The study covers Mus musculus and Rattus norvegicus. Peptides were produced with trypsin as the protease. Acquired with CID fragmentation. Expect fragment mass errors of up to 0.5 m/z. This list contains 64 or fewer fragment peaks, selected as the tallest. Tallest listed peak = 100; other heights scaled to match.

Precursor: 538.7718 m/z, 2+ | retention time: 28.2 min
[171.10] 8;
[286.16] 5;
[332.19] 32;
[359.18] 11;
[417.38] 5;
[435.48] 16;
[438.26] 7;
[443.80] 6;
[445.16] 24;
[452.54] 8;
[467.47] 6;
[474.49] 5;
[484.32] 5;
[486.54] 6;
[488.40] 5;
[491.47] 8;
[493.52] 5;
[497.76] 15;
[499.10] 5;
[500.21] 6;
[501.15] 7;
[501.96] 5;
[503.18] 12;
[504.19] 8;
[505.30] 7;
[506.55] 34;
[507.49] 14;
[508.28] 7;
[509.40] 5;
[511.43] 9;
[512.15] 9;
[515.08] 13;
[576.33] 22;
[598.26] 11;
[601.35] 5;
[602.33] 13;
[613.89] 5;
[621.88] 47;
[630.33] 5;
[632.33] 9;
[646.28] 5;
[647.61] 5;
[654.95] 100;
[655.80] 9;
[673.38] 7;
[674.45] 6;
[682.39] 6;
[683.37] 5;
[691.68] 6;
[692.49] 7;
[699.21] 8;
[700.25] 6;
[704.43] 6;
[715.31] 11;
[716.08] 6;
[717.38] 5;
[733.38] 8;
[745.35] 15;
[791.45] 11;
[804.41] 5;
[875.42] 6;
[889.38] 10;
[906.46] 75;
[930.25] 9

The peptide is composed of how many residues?
Its length is 10 residues.

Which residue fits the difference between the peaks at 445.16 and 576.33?
Taking the difference yields 131.17, in agreement with methionine (M), residue mass 131.04.

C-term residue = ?
Lysine, i.e. K.

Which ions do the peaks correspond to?
171.10 b2, 286.16 b3, 332.19 y3, 445.16 y4, 501.15 b5, 503.18 y9^2, 576.33 y5, 632.33 b6, 704.43 y6, 717.38 a7, 745.35 b7, 791.45 y7, 889.38 y8-NH3, 906.46 y8

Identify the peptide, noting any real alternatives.
- AVS[Formyl]SQMIGQK (0.85)

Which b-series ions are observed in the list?
b2, b3, b5, b6 and b7.